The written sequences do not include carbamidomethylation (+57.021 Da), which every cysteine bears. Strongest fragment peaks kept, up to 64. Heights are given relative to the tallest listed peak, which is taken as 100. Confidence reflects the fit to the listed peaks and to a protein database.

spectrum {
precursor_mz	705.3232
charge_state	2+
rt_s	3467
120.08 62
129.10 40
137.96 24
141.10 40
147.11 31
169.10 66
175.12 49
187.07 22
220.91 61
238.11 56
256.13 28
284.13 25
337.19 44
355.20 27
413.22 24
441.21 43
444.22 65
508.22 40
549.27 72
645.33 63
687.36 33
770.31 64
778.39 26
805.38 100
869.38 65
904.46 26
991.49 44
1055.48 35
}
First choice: ADPASVVFDGM(ox)ER [high, 99%]
Mass error: +1.8 ppm
Bonds covered: 7 of 12
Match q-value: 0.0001
Organism: Streptococcus pneumoniae
Stretches of unproven order: A1-D2, S5-V6, F8-D9, G10-E12
Assignments:
805.38: y7-64
869.38: y7
444.22: y4-64
770.31: y6
120.08: Imm-F
175.12: y1
508.22: y4
1055.48: y9
256.13: a3
355.20: internal PASV
284.13: b3
187.07: b2

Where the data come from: The study's record names Streptococcus pneumoniae TIGR4 and Streptococcus pneumoniae D39. Filtered lysates separated on Superdex 75 SEC; fractions 4-5 concentrated (10 kDa cutoff), run on 12% SDS-PAGE, Coomassie-stained bands excised and trypsin-digested; LC-MS/MS on Q Exactive HF. Sample conditions: strain: TIGR4; genotype: wild type; material: cell lysate; extract: size-exclusion fractions 4-5, >10 kDa, SDS-PAGE band. The digestion used trypsin. The mass spectrometer was Q Exactive HF.